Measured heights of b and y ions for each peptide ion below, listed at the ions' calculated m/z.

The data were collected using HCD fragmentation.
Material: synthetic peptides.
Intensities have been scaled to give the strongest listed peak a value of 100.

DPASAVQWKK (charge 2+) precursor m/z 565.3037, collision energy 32
147.113 / 18 [y(1)+]
213.087 / 52 [b(2)+]
275.208 / 16 [y(2)+]
284.124 / 45 [b(3)+]
371.156 / 14 [b(4)+]
380.229 / 2 [y(6)++]
423.745 / 8 [y(7)++]
442.193 / 7 [b(5)+]
459.264 / 11 [y(8)++]
461.287 / 23 [y(3)+]
507.790 / 99 [y(9)++]
541.262 / 10 [b(6)+]
589.346 / 20 [y(4)+]
669.320 / 6 [b(7)+]
688.414 / 30 [y(5)+]
759.451 / 39 [y(6)+]
846.483 / 100 [y(7)+]
855.400 / 4 [b(8)+]
917.520 / 57 [y(8)+]
1014.573 / 2 [y(9)+]

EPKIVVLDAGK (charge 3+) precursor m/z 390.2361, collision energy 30
147.113 / 18 [y(1)+]
204.134 / 45 [y(2)+]
252.145 / 6 [y(5)++]
275.171 / 67 [y(3)+]
355.198 / 1 [b(3)+]
390.198 / 100 [y(4)+]
468.282 / 3 [b(4)+]
471.803 / 1 [y(9)++]
503.282 / 62 [y(5)+]
567.350 / 6 [b(5)+]
602.351 / 18 [y(6)+]
666.419 / 3 [b(6)+]
701.419 / 1 [y(7)+]
814.503 / 1 [y(8)+]

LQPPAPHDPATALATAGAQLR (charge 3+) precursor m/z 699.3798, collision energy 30
175.119 / 4 [y(1)+]
242.150 / 24 [b(2)+]
288.203 / 1 [y(2)+]
339.203 / 1 [b(3)+]
358.706 / 1 [y(7)++]
416.262 / 1 [y(3)+]
487.299 / 4 [y(4)+]
544.320 / 26 [y(5)+]
598.807 / 2 [b(12)++]
615.357 / 13 [y(6)+]
655.349 / 1 [b(13)++]
690.867 / 1 [b(14)++]
716.405 / 29 [y(7)+]
787.442 / 22 [y(8)+]
795.423 / 9 [y(16)++]
830.942 / 1 [y(17)++]
879.468 / 5 [y(18)++]
900.526 / 6 [y(9)+]
927.995 / 100 [y(19)++]
971.563 / 1 [y(10)+]
1196.606 / 4 [b(12)+]
1240.701 / 16 [y(13)+]
1355.728 / 1 [y(14)+]
1589.839 / 1 [y(16)+]

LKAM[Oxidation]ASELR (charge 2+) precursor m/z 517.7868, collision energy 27
175.119 / 5 [y(1)+]
242.186 / 33 [b(2)+]
288.203 / 27 [y(2)+]
313.223 / 6 [b(3)+]
361.679 / 1 [y(6)++]
397.197 / 3 [y(7)++]
417.246 / 2 [y(3)+]
460.259 / 3 [b(4)+]
461.245 / 58 [y(8)++]
504.278 / 9 [y(4)+]
531.296 / 2 [b(5)+]
575.315 / 14 [y(5)+]
618.328 / 1 [b(6)+]
722.350 / 17 [y(6)+]
747.371 / 10 [b(7)+]
793.387 / 100 [y(7)+]
860.455 / 2 [b(8)+]
921.482 / 2 [y(8)+]

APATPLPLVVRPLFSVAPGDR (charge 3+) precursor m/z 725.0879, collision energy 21
169.097 / 16 [b(2)+]
175.119 / 4 [y(1)+]
240.134 / 12 [b(3)+]
341.182 / 81 [b(4)+]
438.235 / 1 [b(5)+]
444.220 / 1 [y(4)+]
551.319 / 8 [b(6)+]
558.350 / 1 [b(11)++]
607.836 / 2 [y(11)++]
657.370 / 2 [y(12)++]
706.904 / 2 [y(13)++]
811.972 / 21 [y(15)++]
865.522 / 1 [b(17)++]
868.515 / 2 [y(16)++]
917.041 / 100 [y(17)++]
967.565 / 11 [y(18)++]
1000.072 / 1 [b(20)++]
1003.083 / 15 [y(19)++]

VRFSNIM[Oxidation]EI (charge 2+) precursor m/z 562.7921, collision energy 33
132.102 / 17 [y(1)+]
256.177 / 6 [b(2)+]
261.145 / 3 [y(2)+]
302.664 / 2 [b(5)++]
359.206 / 8 [b(6)++]
403.245 / 2 [b(3)+]
408.180 / 11 [y(3)+]
432.723 / 5 [b(7)++]
490.277 / 6 [b(4)+]
521.264 / 1 [y(4)+]
604.320 / 86 [b(5)+]
717.404 / 100 [b(6)+]
864.440 / 45 [b(7)+]
993.482 / 19 [b(8)+]

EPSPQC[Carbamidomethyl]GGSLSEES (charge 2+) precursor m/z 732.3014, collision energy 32
106.050 / 30 [y(1)+]
235.092 / 53 [y(2)+]
539.246 / 29 [b(5)+]
699.277 / 20 [b(6)+]
813.320 / 25 [b(8)+]
900.352 / 100 [b(9)+]
1013.436 / 52 [b(10)+]
1229.510 / 30 [b(12)+]